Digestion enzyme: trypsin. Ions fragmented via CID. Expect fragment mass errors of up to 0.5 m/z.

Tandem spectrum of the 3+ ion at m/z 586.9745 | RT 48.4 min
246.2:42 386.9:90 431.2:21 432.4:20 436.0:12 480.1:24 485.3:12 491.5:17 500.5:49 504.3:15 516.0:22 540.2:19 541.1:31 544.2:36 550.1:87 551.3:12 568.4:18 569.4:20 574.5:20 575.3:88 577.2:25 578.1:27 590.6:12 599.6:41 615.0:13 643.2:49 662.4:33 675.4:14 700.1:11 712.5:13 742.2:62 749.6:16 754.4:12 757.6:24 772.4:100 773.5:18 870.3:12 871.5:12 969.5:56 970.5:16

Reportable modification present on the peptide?
Yes, list oxidation on M2.

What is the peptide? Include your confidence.
EM[Oxidation]DGLVVKVPSGVADAR [0.99]

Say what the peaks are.
246.2: y2
386.9: y8²⁺
431.2: b4-H2O
436.0: b8-H2O²⁺ or y9²⁺
485.3: b9-H2O²⁺
491.5: y10-H2O²⁺
500.5: y10²⁺
544.2: y16³⁺ or b5-H2O
550.1: y11²⁺
590.6: y12-H2O²⁺
599.6: y12²⁺
615.0: b12²⁺
675.4: y7
700.1: b14²⁺
742.2: y15²⁺
757.6: b15²⁺
772.4: y8
773.5: y8 iso1
871.5: y9

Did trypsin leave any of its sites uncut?
Missed cleavages: 1; C-terminal to K8.

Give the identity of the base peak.
That's y8 at m/z 772.4, in other words the last 8 residues (PSGVADAR), charge 1+.